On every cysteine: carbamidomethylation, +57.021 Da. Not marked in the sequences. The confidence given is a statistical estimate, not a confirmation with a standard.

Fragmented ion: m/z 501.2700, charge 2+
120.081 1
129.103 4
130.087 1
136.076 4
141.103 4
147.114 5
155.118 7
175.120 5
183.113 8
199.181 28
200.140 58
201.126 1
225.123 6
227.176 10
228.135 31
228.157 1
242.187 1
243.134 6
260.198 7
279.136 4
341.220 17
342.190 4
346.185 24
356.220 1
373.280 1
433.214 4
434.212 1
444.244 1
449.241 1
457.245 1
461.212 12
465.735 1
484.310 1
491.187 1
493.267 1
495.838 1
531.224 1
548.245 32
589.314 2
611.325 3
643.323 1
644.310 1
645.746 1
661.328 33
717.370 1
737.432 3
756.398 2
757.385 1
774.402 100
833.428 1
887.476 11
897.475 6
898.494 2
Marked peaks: 175.12 [y1] | 346.19 [y3] | 461.21 [y4] | 548.25 [y5] | 661.33 [y6] | 228.14 [b2] | 341.22 [b3] | 643.32 [y6-H2O] | 756.40 [y7-H2O] | 757.39 [y7-NH3] | 200.14 [a2] | 183.11 [internal LS-H2O] | 199.18 [internal IL-CO] | 201.13 [internal LS] | 227.18 [internal IL]
Rank 1: NILLSN[Deamidated]GNR
Match confidence: 90%
Other candidates: none close
Modified residues: deamidation on N6; Calculated monoisotopic mass: 1000.5302 Da; Precursor mass error: -4.7 ppm; Matched intensity: 56%; From protein: Neuralized-like protein 4 (NEURL4, Q96JN8); Organism: Homo sapiens; Observed mass: 1000.525 Da

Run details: Organism of origin: Homo sapiens. Proteins were subjected to digestion with trypsin. Fragmented using HCD.